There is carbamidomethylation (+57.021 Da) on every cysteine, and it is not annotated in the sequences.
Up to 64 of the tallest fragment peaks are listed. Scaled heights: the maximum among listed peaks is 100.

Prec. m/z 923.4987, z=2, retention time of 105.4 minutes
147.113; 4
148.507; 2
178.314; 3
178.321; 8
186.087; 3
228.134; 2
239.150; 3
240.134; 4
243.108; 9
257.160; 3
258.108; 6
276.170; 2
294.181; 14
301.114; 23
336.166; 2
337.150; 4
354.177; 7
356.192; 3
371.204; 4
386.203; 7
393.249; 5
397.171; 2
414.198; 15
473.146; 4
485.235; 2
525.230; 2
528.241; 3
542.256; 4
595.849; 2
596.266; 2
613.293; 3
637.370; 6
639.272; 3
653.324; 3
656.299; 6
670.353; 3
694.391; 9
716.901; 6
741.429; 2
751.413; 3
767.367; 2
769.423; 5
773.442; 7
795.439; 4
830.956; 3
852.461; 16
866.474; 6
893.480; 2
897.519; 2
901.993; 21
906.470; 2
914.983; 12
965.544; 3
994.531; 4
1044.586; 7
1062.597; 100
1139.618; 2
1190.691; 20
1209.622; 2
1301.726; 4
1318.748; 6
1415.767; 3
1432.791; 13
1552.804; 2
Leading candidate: [+43.0058]-AADINQKPIGTGPFVFK
Est. probability: 0.85
Next best: nothing close
Molecular formula: C85H132N22O24
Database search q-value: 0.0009
Neutral mass: 1844.983 Da
Order not shown by the fragments: P13-F14
Fragment annotation:
m/z 147.113: y(1)
m/z 294.181: y(2)
m/z 393.249: y(3)
m/z 637.370: y(5)
m/z 694.391: y(6)
m/z 795.439: y(7)
m/z 852.461: y(8)
m/z 965.544: y(9)
m/z 1062.597: y(10)
m/z 1190.691: y(11)
m/z 595.849: y(11)(2+)
m/z 1318.748: y(12)
m/z 1432.791: y(13)
m/z 716.901: y(13)(2+)
m/z 773.442: y(14)(2+)
m/z 830.956: y(15)(2+)
m/z 866.474: y(16)(2+)
m/z 186.087: b(2)
m/z 301.114: b(3)
m/z 414.198: b(4)
m/z 528.241: b(5)
m/z 656.299: b(6)
m/z 994.531: b(9)
m/z 1209.622: b(12)
m/z 1552.804: b(15)
m/z 276.170: y(2)-18
m/z 1044.586: y(10)-18
m/z 1301.726: y(12)-17
m/z 1415.767: y(13)-17
m/z 639.272: b(6)-17
m/z 767.367: b(7)-17
m/z 386.203: a(4)
m/z 914.983: precursor-17(2+)
m/z 228.134: internal IN
m/z 243.108: internal NQ
m/z 257.160: internal QK
m/z 356.192: internal INQ
m/z 371.204: internal NQK

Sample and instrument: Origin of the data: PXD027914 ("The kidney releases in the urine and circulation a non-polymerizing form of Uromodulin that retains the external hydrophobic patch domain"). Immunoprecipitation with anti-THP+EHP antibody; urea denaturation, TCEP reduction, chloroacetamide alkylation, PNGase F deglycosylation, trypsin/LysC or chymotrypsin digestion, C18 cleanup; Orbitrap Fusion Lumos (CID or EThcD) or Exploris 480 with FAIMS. Recorded for this sample: organism: Homo sapiens; method: Orbitrap Fusion Lumos, trypsin digest, EThcD. Digestion enzyme: trypsin. Fragmented by HCD.